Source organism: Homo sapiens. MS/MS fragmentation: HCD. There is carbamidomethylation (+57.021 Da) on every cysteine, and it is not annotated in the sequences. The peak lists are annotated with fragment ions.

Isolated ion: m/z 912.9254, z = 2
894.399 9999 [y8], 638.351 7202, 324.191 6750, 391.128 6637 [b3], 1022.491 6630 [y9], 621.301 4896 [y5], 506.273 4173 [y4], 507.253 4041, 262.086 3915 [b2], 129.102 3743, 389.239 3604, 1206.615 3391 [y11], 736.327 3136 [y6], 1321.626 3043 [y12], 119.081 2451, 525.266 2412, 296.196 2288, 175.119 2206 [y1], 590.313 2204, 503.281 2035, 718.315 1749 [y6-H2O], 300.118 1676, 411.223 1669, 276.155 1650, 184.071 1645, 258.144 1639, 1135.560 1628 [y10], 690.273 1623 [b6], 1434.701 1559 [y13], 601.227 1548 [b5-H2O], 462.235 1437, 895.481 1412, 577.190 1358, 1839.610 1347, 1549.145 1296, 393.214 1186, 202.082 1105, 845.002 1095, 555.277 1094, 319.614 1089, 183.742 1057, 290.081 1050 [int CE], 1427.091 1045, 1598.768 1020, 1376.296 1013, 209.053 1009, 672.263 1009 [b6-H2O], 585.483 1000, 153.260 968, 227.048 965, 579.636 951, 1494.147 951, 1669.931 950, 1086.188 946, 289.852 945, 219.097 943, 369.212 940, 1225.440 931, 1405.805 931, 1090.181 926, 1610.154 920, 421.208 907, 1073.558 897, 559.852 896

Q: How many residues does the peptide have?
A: The peptide is 16 residues long.

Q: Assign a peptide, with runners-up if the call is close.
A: TCEIDALKGTN(deam)DSLMR, probability 0.99

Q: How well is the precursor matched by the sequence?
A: Since the calculated m/z is 912.9270, the error works out to -1.7 ppm.

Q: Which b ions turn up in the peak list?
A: b2, b3 and b6.

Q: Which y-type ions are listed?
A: y1, y4, y5, y6, y8, y9, y10, y11, y12 and y13.

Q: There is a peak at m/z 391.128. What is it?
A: The peak at m/z 391.128 is the ion b3, which here means the first 3 residues (TCE), charge 1+.